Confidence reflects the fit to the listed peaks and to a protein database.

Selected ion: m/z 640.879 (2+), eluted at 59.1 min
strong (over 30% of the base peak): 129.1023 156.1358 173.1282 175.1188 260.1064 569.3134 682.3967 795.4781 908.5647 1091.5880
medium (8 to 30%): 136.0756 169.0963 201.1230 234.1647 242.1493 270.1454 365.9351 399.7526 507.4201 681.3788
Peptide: MGALLLLSHLGR
Confidence in the match: 99%
Could also be: -
Calculated mass: 1279.7435 Da; Explained intensity: 66%; Bonds covered: 6 of 11; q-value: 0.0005; Protein's organism: Homo sapiens; Residues the ladder does not order: M1-A3, S8-G11
Matched peaks:
y1	175.1188
y5	569.3134
y6	682.3967
y7	795.4781
y8	908.5647
b3	260.1064
int LS-CO	173.1282
int LS	201.1230
int GAL	242.1493

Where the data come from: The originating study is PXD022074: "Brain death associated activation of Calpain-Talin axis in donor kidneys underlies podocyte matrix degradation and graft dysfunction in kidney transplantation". This one is from Homo sapiens. Conditions of this sample: run type: fraction series; material: kidney cortex biopsy, pooled; fraction: gel slice 05. Cleaved with trypsin. Instrument used: Q Exactive HF.